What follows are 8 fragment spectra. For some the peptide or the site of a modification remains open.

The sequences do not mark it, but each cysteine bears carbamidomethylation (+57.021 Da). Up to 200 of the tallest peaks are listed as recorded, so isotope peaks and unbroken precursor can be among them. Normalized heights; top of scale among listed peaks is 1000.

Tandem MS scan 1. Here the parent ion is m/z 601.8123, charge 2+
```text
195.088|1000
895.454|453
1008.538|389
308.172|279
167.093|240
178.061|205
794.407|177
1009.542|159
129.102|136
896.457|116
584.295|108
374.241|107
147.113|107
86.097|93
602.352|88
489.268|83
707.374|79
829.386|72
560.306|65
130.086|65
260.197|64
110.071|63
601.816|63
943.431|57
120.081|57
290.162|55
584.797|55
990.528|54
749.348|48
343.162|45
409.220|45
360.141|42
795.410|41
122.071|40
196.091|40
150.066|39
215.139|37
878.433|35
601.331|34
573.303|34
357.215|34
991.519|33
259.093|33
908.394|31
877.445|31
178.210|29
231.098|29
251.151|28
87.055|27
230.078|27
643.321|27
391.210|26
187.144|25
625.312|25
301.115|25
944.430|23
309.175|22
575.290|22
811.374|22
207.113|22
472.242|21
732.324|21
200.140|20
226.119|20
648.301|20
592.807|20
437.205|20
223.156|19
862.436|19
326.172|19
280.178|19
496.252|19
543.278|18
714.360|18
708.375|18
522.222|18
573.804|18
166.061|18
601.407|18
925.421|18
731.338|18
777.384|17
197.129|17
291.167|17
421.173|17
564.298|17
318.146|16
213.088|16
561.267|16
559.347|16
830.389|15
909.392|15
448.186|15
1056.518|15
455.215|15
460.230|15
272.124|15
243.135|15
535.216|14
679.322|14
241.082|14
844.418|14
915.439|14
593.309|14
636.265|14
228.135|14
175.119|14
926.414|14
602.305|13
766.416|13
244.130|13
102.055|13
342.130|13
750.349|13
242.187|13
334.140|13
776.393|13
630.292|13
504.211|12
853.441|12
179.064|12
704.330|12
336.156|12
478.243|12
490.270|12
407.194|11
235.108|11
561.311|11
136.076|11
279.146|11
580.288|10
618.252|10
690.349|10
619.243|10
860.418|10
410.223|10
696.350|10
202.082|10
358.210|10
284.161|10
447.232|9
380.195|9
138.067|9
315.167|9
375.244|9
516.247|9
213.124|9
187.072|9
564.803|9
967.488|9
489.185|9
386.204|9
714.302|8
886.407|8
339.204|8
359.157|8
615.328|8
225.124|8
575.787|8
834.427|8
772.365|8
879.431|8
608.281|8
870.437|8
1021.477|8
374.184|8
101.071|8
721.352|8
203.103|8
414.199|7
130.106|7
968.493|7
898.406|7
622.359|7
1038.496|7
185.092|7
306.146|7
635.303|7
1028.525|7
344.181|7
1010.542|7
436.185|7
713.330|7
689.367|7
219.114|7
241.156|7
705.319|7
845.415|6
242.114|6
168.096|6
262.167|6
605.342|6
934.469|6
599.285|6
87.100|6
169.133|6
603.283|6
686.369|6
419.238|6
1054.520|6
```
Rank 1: unassigned

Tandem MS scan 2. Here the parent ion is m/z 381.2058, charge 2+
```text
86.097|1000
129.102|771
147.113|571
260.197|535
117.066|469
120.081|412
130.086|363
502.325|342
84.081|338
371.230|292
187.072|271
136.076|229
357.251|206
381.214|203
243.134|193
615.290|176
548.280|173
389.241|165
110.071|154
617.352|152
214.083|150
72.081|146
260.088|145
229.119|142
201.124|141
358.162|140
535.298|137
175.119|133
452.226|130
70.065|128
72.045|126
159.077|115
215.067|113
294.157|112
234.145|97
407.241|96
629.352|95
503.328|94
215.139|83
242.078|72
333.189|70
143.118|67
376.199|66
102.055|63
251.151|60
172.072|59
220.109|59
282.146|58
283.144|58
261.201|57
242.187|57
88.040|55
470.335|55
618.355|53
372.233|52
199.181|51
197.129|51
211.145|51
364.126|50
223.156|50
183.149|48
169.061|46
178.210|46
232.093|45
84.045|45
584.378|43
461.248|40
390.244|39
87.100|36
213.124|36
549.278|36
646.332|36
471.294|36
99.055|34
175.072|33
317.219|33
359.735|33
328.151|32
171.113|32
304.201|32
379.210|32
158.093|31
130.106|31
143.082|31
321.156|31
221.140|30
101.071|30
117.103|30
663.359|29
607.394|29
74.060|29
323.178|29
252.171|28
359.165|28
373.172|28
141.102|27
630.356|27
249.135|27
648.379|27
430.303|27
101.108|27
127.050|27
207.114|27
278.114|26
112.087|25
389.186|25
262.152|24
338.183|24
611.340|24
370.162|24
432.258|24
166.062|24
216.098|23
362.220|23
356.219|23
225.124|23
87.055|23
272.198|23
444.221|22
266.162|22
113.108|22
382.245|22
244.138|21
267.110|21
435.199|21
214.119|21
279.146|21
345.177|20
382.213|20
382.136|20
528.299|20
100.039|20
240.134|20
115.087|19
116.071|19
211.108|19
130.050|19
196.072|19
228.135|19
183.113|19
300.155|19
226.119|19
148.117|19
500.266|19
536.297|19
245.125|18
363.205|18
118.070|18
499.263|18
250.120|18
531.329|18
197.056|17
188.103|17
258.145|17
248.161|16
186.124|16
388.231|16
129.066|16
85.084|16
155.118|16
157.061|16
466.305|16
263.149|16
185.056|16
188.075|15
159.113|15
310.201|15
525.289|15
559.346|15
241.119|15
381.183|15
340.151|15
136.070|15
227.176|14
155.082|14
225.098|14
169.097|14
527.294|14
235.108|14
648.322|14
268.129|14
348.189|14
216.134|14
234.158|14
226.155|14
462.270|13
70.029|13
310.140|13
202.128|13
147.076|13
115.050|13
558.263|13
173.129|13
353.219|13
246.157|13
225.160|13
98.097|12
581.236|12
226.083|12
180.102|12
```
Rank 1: [+42.0106]-SLN[+0.9840]SGLK (prob. 99%)
Marked peaks: imm K-NH3 at 84.081 | imm K-NH3 iso1 at 85.084 | imm L/I at 86.097 | imm L/I iso1 at 87.100 | imm K at 101.108 | a1 at 102.055 | y1-H2O at 129.102 | b1 at 130.050 | y1-NH3 at 130.086 | y1-H2O iso1 at 130.106 | y1 at 147.113 | y1 iso1 at 148.117 | a2 at 215.139 | b2-H2O at 225.124 | int SGL-H2O at 240.134 | int N[+0.9840]SG-H2O at 242.078 | y2-H2O at 242.187 | b2 at 243.134 | b2 iso1 at 244.138 | int SGL at 258.145 | int N[+0.9840]SG at 260.088 | y2 at 260.197 | y2 iso1 at 261.201 | y3 at 317.219 | b3-H2O at 340.151 | b3 at 358.162 | b3 iso1 at 359.165 | int LN[+0.9840]SG at 373.172

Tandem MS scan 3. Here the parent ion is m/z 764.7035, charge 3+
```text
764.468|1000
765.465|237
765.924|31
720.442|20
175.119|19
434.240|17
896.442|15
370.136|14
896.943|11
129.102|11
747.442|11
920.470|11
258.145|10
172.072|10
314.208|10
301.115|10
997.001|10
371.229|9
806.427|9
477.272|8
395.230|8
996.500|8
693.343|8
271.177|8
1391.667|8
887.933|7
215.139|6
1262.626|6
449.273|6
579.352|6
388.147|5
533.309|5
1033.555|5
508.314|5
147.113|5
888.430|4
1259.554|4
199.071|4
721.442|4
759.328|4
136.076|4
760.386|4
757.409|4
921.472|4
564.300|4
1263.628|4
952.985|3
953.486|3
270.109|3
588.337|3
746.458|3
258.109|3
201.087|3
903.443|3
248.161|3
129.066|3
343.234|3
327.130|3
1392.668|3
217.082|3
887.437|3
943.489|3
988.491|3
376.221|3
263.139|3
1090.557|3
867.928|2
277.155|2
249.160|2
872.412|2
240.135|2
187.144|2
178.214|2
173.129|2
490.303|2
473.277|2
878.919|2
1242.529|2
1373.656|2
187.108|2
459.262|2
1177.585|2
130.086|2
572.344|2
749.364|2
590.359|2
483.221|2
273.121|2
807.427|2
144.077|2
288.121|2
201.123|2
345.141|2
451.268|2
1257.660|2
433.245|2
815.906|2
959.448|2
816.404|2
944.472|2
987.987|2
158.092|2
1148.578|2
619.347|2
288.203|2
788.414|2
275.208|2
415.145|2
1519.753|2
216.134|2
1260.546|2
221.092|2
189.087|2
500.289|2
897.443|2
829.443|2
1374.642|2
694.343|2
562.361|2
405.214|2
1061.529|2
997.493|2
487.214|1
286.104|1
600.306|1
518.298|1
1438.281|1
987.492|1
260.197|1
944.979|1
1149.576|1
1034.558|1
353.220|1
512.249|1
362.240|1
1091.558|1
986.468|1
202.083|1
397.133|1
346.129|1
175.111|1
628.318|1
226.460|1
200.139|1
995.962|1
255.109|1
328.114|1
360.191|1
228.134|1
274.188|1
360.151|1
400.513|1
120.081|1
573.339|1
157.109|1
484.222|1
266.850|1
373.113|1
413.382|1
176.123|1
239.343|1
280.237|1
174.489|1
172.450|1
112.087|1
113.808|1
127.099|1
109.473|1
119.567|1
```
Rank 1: [+42.0106]-GAESIGSQKENDLNLEDSSKK via the M+1 peak (prob. 99%)
Marked peaks: y1-H2O at 129.102 | y1-NH3 at 130.086 | y1 at 147.113 | y4-H2O^2+ at 216.134 | int SIG-H2O at 240.135 | int GSQ-H2O at 255.109 | int SIG at 258.145 | int AES-H2O at 270.109 | int GSQ at 273.121 | y2 at 275.208 | int AES at 288.121 | y3 at 362.240 | y4 at 449.273 | int KEND at 487.214 | y5 at 564.300 | y6 at 693.343 | y6 iso1 at 694.343 | y13^2+ at 760.386 | y7-H2O at 788.414 | y7 at 806.427 | y7 iso1 at 807.427 | y14-NH3^2+ at 815.906 | y14-NH3^2+ iso1 at 816.404 | y15^2+ at 867.928 | y16-H2O^2+ at 887.437 | y16-NH3^2+ at 887.933 | y16-NH3^2+ iso1 at 888.430 | y16^2+ at 896.442 | y16^2+ iso1 at 896.943 | y16^2+ iso2 at 897.443 | y8-NH3 at 903.443 | y8 at 920.470 | y8 iso1 at 921.472 | y17-NH3^2+ at 944.472 | y17-NH3^2+ iso1 at 944.979 | y17^2+ at 952.985 | y17^2+ iso1 at 953.486 | y18-H2O^2+ at 987.492 | y18-H2O^2+ iso1 at 987.987 | y18-H2O^2+ iso2 at 988.491 | y18^2+ at 996.500 | y18^2+ iso1 at 997.001 | y18^2+ iso2 at 997.493 | y9 at 1033.555 | y9 iso1 at 1034.558 | y10 at 1148.578 | y10 iso1 at 1149.576 | y11 at 1262.626 | y11 iso1 at 1263.628 | y12-H2O at 1373.656 | y12-NH3 at 1374.642 | y12 at 1391.667 | y12 iso1 at 1392.668 | y13 at 1519.753

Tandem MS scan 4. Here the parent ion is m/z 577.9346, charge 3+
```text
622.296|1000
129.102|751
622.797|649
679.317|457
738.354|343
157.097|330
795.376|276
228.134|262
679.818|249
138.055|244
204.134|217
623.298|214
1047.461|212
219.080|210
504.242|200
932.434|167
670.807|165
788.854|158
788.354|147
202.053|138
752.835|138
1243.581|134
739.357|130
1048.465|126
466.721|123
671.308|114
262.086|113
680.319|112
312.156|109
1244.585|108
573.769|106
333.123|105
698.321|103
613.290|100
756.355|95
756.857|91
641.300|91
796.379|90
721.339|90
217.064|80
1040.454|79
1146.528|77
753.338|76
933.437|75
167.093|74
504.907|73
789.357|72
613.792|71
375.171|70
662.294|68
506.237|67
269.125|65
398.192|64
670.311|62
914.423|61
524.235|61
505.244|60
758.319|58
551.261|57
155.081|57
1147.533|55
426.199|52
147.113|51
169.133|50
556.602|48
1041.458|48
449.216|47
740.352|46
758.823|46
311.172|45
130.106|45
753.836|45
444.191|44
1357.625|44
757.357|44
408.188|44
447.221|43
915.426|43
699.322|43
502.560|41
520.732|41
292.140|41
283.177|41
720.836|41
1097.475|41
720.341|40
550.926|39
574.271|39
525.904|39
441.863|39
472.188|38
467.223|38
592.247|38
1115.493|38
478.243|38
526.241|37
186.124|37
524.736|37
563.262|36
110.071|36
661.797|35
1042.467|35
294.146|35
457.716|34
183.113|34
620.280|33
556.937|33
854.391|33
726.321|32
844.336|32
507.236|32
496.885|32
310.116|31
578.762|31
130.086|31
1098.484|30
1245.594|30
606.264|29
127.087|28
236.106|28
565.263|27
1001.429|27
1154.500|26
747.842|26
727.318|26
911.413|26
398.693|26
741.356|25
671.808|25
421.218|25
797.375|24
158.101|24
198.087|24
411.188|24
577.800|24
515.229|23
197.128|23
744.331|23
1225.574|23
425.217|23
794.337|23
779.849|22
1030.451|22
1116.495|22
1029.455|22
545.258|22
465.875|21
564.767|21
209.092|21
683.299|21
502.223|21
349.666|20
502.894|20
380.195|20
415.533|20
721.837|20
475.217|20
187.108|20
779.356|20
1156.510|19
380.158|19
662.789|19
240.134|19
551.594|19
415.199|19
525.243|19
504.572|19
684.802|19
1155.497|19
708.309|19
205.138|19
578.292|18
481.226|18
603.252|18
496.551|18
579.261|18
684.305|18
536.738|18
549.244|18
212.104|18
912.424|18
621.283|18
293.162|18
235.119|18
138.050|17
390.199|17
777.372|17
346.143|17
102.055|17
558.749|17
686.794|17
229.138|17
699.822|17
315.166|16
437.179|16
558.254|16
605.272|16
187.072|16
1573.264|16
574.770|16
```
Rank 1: not identified

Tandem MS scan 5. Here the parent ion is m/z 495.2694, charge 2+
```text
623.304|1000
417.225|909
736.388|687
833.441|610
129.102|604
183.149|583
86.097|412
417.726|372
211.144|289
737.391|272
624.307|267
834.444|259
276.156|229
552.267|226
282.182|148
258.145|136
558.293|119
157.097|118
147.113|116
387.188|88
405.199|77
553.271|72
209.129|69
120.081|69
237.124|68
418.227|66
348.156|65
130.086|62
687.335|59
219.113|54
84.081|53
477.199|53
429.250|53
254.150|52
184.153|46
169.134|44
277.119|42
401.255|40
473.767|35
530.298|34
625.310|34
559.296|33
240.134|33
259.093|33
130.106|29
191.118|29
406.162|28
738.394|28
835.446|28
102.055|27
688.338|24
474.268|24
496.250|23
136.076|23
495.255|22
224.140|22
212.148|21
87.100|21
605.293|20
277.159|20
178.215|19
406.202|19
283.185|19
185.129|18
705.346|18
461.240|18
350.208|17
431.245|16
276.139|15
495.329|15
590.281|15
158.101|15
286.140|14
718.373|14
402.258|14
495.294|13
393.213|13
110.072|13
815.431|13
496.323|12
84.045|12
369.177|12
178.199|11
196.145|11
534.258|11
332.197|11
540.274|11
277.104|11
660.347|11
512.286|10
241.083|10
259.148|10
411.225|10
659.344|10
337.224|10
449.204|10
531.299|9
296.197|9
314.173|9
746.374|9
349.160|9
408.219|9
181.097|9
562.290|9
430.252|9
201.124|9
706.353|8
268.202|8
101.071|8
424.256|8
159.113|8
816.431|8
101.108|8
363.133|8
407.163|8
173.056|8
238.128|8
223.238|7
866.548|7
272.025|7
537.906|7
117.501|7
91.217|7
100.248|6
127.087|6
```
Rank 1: [+42.0106]-LPLAFEEK via the M+1 peak (prob. 90%)
Marked peaks: imm E-H2O at 84.045 | imm K-NH3 at 84.081 | imm L/I at 86.097 | imm L/I iso1 at 87.100 | imm K at 101.108 | imm E at 102.055 | imm F at 120.081 | y1-H2O at 129.102 | y1-NH3 at 130.086 | y1-H2O iso1 at 130.106 | y1 at 147.113 | int PL-CO at 183.149 | int PL-CO iso1 at 184.153 | int LA at 185.129 | int AF-CO at 191.118 | int PL at 211.144 | int PL iso1 at 212.148 | int AF at 219.113 | int EE-H2O at 241.083 | y2-H2O at 258.145 | int EE at 259.093 | y2-H2O iso1 at 259.148 | y2 at 276.156 | int FE at 277.119 | y2 iso1 at 277.159 | int PLA at 282.182 | int PLA iso1 at 283.185 | int LAF at 332.197 | int AFE at 348.156 | int AFE iso1 at 349.160 | y3-H2O at 387.188 | y3 at 405.199 | int FEE at 406.162 | y3 iso1 at 406.202 | int FEE iso1 at 407.163 | y7-H2O^2+ at 408.219 | y7^2+ at 417.225 | y7^2+ iso1 at 417.726 | y7^2+ iso2 at 418.227 | int PLAF at 429.250 | int PLAF iso1 at 430.252 | int LAFE at 461.240 | int AFEE at 477.199 | y4-H2O at 534.258 | y4 at 552.267 | y4 iso1 at 553.271 | int PLAFE at 558.293 | int PLAFE iso1 at 559.296 | y5-H2O at 605.293 | y5 at 623.304 | y5 iso1 at 624.307 | y5 iso2 at 625.310 | int PLAFEE at 687.335 | int PLAFEE iso1 at 688.338 | y6-H2O at 718.373 | y6 at 736.388 | y6 iso1 at 737.391 | y6 iso2 at 738.394 | y7-H2O at 815.431 | y7-H2O iso1 at 816.431 | y7 at 833.441 | y7 iso1 at 834.444 | y7 iso2 at 835.446

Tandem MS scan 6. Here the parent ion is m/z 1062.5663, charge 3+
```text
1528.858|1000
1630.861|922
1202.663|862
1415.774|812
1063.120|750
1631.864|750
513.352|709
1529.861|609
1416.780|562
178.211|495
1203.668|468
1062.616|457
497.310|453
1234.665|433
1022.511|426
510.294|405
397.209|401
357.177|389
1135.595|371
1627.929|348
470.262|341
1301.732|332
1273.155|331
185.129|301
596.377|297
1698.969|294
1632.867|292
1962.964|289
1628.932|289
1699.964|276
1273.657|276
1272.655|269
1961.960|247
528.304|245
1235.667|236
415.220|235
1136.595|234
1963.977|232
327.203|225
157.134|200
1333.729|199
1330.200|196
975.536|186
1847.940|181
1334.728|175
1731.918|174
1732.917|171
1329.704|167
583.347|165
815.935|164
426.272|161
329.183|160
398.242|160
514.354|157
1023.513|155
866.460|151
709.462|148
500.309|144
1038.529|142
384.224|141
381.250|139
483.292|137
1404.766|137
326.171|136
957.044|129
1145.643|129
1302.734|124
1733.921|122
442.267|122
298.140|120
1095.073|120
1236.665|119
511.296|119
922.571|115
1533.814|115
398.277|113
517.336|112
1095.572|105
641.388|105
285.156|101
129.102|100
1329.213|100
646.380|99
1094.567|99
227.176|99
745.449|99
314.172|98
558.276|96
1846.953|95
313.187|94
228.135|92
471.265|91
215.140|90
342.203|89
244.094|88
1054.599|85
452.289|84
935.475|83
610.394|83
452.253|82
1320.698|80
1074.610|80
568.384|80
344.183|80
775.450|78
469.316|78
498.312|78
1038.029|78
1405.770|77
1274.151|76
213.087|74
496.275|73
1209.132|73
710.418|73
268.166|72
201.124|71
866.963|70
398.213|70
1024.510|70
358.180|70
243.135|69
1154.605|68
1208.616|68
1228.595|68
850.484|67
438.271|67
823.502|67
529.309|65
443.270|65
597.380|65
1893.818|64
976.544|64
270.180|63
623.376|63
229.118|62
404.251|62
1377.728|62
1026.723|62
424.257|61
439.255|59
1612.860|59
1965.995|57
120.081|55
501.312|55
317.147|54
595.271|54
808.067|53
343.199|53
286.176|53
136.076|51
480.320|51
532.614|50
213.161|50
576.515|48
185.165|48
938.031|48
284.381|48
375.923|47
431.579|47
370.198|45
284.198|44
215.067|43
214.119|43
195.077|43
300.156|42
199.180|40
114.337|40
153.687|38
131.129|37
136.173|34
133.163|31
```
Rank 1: ALETLIGADIIIDDTPEAVVISCFDPIRK via the M+1 peak (prob. 99%)
Marked peaks: imm F at 120.081 | y1-H2O at 129.102 | a2 at 157.134 | b2 at 185.129 | int GAD at 244.094 | int AVV at 270.180 | int LIG at 284.198 | a3 at 286.176 | int PEA at 298.140 | int ADI at 300.156 | b3 at 314.172 | int DPI at 326.171 | int DII at 342.203 | int LET at 344.183 | int IGAD at 357.177 | int IGAD iso1 at 358.180 | b4-H2O at 397.209 | b4-H2O iso1 at 398.213 | b4 at 415.220 | int PEAVV at 496.275 | a5 at 500.309 | a5 iso1 at 501.312 | b5-H2O at 510.294 | b5-H2O iso1 at 511.296 | y4 at 513.352 | y4 iso1 at 514.354 | b5 at 528.304 | b5 iso1 at 529.309 | b6-H2O at 623.376 | b6 at 641.388 | y6 at 775.450 | y14^2+ at 815.935 | y15^2+ at 866.460 | y15^2+ iso1 at 866.963 | y7 at 935.475 | y8 at 1022.511 | y8 iso1 at 1023.513 | y8 iso2 at 1024.510 | y18^2+ at 1038.029 | y18^2+ iso1 at 1038.529 | y19^2+ at 1094.567 | y19^2+ iso1 at 1095.073 | y19^2+ iso2 at 1095.572 | y9 at 1135.595 | y9 iso1 at 1136.595 | y21^2+ at 1208.616 | y21^2+ iso1 at 1209.132 | y10 at 1234.665 | y10 iso1 at 1235.667 | y10 iso2 at 1236.665 | y23^2+ at 1272.655 | y23^2+ iso1 at 1273.155 | y23^2+ iso2 at 1273.657 | y23^2+ iso3 at 1274.151 | y11 at 1333.729 | y11 iso1 at 1334.728 | y12 at 1404.766 | y12 iso1 at 1405.770 | y13 at 1533.814 | y14-H2O at 1612.860 | y14 at 1630.861 | y14 iso1 at 1631.864 | y14 iso2 at 1632.867 | y15 at 1731.918 | y15 iso1 at 1732.917 | y15 iso2 at 1733.921 | y16 at 1846.953 | y16 iso1 at 1847.940 | y17 at 1961.960 | y17 iso1 at 1962.964 | y17 iso2 at 1963.977

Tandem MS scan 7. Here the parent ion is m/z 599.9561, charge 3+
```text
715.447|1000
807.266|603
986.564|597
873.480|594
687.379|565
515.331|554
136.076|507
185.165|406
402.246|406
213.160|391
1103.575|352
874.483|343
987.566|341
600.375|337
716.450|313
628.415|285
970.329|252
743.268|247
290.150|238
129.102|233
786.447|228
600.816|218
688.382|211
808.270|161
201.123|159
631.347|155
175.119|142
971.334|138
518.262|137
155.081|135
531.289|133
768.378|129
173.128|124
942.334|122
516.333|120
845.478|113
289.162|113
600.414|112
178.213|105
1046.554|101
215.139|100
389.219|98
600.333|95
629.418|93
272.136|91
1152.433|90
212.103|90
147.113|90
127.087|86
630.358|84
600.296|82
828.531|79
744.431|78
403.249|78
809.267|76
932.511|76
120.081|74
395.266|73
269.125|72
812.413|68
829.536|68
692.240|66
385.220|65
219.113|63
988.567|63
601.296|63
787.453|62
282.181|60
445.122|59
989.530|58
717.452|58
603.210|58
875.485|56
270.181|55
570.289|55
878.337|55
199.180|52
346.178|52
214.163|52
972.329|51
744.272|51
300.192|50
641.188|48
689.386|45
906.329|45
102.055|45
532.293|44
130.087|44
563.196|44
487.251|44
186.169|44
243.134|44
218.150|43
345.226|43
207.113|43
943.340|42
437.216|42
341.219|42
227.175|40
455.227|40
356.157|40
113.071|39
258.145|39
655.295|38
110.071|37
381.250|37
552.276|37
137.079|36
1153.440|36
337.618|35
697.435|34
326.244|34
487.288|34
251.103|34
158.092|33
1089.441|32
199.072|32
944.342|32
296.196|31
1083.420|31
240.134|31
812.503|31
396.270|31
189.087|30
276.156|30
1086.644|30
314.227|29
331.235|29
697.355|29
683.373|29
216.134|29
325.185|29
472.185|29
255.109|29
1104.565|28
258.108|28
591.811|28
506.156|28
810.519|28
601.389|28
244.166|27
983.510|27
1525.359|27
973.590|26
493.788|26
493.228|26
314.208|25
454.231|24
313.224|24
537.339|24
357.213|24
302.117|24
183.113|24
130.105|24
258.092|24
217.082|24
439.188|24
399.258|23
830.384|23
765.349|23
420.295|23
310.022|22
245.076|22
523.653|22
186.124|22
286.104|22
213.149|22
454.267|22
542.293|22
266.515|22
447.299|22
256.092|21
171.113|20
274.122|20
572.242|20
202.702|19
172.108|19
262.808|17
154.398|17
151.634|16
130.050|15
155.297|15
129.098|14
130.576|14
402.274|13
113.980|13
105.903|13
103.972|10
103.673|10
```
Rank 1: unassigned

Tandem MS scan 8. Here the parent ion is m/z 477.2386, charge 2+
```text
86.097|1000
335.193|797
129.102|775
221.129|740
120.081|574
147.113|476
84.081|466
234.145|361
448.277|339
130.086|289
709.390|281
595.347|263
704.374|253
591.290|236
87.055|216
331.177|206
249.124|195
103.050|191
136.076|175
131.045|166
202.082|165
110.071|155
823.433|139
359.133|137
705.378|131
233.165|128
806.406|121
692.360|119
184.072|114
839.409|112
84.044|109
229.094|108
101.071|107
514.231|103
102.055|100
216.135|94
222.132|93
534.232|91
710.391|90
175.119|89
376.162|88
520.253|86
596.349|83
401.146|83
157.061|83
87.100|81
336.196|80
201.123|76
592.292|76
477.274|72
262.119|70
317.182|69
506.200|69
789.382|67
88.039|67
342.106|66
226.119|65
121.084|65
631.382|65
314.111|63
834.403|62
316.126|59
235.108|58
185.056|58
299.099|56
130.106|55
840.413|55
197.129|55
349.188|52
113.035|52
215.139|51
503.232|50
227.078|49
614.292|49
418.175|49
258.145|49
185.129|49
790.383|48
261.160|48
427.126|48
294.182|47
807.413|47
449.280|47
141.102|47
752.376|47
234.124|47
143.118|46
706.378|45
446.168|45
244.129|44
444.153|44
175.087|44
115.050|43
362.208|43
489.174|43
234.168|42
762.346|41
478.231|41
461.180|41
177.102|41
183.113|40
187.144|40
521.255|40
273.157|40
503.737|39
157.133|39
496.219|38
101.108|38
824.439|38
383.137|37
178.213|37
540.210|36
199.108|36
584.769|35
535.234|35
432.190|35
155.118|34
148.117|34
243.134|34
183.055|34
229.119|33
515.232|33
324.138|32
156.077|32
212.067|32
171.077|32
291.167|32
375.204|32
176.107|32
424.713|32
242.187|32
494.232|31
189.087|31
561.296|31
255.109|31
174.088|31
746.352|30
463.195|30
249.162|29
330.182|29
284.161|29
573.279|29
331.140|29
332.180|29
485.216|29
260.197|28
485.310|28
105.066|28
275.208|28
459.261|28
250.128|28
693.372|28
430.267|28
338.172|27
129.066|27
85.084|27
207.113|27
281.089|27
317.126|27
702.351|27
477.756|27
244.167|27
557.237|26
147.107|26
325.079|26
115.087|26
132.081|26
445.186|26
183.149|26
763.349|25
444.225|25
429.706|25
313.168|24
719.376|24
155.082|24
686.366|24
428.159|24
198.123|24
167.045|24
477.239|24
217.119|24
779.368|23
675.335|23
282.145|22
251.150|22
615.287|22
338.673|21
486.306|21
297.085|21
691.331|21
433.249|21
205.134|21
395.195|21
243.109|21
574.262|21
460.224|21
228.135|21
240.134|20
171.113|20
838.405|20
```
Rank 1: [+42.0106]-SNNFITSK via the M+1 peak (prob. 75%); alternatively [+42.0106]-SN[+0.9840]NFITSK (prob. 15%)
Deamidation and a 13C precursor both add about 1 Da.
Marked peaks (top candidate): imm K-NH3 at 84.081 | imm K-NH3 iso1 at 85.084 | imm L/I at 86.097 | imm N at 87.055 | imm L/I iso1 at 87.100 | imm K at 101.108 | a1 at 102.055 | imm F at 120.081 | imm F iso1 at 121.084 | y1-H2O at 129.102 | y1-NH3 at 130.086 | y1-H2O iso1 at 130.106 | y1 at 147.113 | y1 iso1 at 148.117 | y2-H2O at 216.135 | y2-NH3 at 217.119 | y2 at 234.145 | y3-H2O at 317.182 | y3 at 335.193 | y3 iso1 at 336.196 | int FIT at 362.208 | int NFI at 375.204 | int NNF at 376.162 | y4-H2O at 430.267 | y4 at 448.277 | y4 iso1 at 449.280 | y5 at 595.347 | y5 iso1 at 596.349 | y6-NH3 at 692.360 | y6-NH3 iso1 at 693.372 | y6 at 709.390 | y6 iso1 at 710.391 | y7-NH3 at 806.406 | y7-NH3 iso1 at 807.413 | y7 at 823.433 | y7 iso1 at 824.439

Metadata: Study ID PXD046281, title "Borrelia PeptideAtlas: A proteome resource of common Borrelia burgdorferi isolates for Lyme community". Source species: Borreliella burgdorferi.